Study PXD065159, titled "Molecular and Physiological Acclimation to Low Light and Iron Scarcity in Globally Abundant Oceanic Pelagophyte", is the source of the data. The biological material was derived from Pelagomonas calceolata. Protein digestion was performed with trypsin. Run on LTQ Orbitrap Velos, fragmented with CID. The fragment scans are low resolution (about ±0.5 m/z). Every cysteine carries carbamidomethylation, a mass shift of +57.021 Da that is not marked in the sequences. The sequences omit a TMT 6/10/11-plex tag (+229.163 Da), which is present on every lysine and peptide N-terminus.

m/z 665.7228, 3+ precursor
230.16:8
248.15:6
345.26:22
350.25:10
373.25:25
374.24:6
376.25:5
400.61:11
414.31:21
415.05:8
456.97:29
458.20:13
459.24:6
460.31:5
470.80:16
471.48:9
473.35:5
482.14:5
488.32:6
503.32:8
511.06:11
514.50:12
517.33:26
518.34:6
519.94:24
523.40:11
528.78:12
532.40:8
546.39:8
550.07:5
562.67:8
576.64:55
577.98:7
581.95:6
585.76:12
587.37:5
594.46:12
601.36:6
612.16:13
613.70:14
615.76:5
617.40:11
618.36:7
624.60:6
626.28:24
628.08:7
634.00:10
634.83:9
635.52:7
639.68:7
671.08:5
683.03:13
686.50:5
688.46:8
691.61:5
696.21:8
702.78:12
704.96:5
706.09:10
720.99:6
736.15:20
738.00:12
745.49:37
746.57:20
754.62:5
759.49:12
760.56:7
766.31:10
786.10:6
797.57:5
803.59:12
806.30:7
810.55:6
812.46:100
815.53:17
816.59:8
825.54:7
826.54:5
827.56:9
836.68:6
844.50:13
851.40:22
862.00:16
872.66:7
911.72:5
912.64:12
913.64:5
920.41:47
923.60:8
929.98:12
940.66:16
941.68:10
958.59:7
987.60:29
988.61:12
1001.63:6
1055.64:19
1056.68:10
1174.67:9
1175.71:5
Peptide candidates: {"ARLEQLPNVGTVDVVR": "99%"}
Chemical formula: C84[13C]4H152N25[15N]O26 | Precursor mass error: -0.5 ppm | Intensity explained: 26% | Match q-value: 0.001 | Observed mass: 1994.147 Da | Residues whose order the peaks leave open: A1-E4, V14-R16
Ions assigned: 350.25 b4^2+ | 373.25 y3 | 374.24 y3 iso1 | 470.80 b6^2+ or y9-H2O^2+ | 488.32 y4 | 528.78 y10^2+ | 576.64 b8^2+ | 587.37 y5 | 688.46 y6 | 745.49 y7 | 746.57 y7 iso1 | 754.62 b12^2+ | 810.55 b5-NH3 | 827.56 b5 | 844.50 y8 | 912.64 a6 | 923.60 b6-NH3 | 940.66 b6 | 941.68 b6 iso1 | 958.59 y9 | 1055.64 y10 | 1056.68 y10 iso1